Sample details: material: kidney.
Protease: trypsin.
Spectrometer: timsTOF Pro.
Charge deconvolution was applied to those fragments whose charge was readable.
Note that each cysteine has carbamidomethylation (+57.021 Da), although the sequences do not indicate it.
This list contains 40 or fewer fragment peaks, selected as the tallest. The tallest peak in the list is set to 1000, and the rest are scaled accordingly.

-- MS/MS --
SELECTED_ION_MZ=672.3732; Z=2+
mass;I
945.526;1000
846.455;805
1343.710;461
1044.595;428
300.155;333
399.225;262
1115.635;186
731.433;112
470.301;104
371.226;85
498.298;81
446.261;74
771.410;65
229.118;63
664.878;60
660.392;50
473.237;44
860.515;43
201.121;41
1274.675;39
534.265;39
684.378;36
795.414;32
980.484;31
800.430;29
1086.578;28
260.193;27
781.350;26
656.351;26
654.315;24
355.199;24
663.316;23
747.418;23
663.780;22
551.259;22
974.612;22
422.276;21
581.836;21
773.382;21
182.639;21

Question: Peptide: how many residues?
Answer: It contains 12 residues.

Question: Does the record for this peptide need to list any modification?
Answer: Yes, the peptide carries hydroxyisobutyrylation on K8.

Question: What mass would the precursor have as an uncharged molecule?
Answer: In daltons, 1342.732, from (m/z − 1.00728) × 2.

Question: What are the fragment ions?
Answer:
260.193 y2
446.261 y4
660.392 y5
731.433 y6
846.455 y7
945.526 y8
1044.595 y9
1115.635 y10
229.118 b2
300.155 b3
399.225 b4
498.298 b5
534.265 b10-17^2
201.121 a2
470.301 a5

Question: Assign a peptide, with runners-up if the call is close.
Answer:
1) DLAVVDAK(hib)DAIK [90%]

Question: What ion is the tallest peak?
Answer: The ion observed at m/z 945.526 is y8. It represents the last 8 residues (VDAKDAIK), charge 1+.

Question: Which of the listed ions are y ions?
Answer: y2, y4, y5, y6, y7, y8, y9 and y10.